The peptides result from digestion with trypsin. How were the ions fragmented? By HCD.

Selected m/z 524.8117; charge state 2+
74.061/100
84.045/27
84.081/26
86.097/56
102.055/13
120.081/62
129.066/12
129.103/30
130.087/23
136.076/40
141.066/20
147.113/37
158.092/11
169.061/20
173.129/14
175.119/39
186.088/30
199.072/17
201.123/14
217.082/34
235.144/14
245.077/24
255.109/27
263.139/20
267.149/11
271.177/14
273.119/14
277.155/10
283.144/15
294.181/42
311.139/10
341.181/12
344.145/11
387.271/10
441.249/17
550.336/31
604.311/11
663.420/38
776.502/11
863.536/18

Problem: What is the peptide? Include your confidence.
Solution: ANSLLYVIR (confident)

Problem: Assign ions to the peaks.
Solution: 86.10 = L/I immonium; 136.08 = Y immonium; 158.09 = a2; 169.06 = b2-NH3; 175.12 = y1; 186.09 = b2; 255.11 = b3-H2O; 271.18 = y2-NH3; 273.12 = b3; 387.27 = y3; 550.34 = y4; 663.42 = y5; 776.50 = y6; 863.54 = y7